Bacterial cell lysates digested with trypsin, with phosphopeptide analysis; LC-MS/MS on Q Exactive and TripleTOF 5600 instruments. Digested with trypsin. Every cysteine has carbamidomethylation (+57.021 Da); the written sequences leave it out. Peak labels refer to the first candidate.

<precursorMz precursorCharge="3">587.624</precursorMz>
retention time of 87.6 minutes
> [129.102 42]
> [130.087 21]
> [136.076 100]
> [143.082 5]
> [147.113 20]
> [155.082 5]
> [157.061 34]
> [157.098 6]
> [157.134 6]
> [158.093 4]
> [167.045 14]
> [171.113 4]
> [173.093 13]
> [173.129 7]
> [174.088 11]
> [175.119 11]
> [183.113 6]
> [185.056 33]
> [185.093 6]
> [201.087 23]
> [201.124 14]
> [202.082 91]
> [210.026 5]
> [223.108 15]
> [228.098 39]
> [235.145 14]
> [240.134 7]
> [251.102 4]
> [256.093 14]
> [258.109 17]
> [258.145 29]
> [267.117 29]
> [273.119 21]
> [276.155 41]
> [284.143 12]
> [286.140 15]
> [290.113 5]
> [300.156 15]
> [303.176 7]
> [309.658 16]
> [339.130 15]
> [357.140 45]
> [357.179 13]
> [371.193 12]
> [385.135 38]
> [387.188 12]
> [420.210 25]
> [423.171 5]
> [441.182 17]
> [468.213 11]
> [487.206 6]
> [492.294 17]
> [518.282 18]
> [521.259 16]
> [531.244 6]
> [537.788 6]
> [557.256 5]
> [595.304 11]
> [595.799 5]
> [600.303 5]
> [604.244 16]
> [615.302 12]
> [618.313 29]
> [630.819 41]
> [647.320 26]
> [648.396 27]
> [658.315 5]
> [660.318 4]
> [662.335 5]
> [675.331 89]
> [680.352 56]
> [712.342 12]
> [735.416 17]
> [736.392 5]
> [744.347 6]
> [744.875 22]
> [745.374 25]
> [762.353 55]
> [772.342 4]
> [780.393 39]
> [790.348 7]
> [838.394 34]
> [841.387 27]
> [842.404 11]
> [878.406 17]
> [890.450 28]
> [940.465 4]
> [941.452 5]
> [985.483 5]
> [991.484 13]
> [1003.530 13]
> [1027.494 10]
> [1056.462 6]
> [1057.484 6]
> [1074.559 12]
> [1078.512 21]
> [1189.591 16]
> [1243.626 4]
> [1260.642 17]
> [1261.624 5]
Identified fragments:
y1: 147.113
y2: 276.155
y4: 518.282
y5: 647.320
y6: 762.353
y7: 890.450
y8: 1003.530
y9: 1074.559
y9^2+: 537.788
y10: 1189.591
y10^2+: 595.304
y11: 1260.642
y11^2+: 630.819
y12^2+: 680.352
y13^2+: 744.875
y14^2+: 780.393
b2: 202.082
b3: 273.119
y1-18: 129.102
y1-17: 130.087
y2-18: 258.145
y3-18: 387.188
y6-18: 744.347
b2-17: 185.056
b3-17: 256.093
b4-17: 385.135
a2: 174.088
internal ADA: 258.109
internal VAD: 286.140
internal AEV: 300.156
internal VADA: 357.179
internal AEVA: 371.193
internal N(+0.98)ELE: 487.206
y13^2+ 13C: 745.374
Peptide matches:
#1 SNAEVADALKN(+0.98)ELEEK (very strong)
PTMs: deamidation on N11; Chemical formula: C73H121N19O31; Intensity explained: 46%; Backbone bonds with an ion: 13 of 15; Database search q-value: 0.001; Observed mass: 1759.850 Da; Order not shown by the fragments: S1-N2, L13-E14